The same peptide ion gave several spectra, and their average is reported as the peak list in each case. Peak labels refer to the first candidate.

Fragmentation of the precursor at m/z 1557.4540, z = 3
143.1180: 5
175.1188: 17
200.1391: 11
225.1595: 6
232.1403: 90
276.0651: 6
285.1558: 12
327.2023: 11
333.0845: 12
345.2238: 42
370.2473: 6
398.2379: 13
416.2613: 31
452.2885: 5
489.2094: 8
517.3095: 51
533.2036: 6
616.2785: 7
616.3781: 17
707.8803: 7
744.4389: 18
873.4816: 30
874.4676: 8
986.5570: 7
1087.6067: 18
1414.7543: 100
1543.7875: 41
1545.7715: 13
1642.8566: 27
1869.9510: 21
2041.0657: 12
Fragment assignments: 175.1188 [y1 +R]; 232.1403 [y2 +G]; 345.2238 [y3 +L]; 416.2613 [y4 +A]; 517.3095 [y5 +T]; 616.3781 [y6 +V]; 744.4389 [y7 +Q]; 873.4816 [y8 +E]; 986.5570 [y9 +I]; 1087.6067 [y10 +T]; 1414.7543 [y13 +PTE]; 707.8803 [y13 2+]; 1543.7875 [y14 +E]; 1642.8566 [y15 +V]; 452.2885 [b5-H2O]; 143.1180 [a2]; 276.0651 [internal C(cam)D]; 285.1558 [internal GIN]; 327.2023 [internal NIV]; 333.0845 [internal GC(cam)D]; 398.2379 [internal GINI]
Best match: VAVVTGC(cam)DTGLGQGM(ox)ALGLAQAGC(cam)DIVGINIVEPTETIEQVTALGR [0.90]
Formula: C197H333N55O69S3
Monoisotopic mass: 4669.3401 Da
Intensity explained: 85%
Organism: Escherichia coli

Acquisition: Source organism: Escherichia coli. For these spectra the fragmentation method was HCD.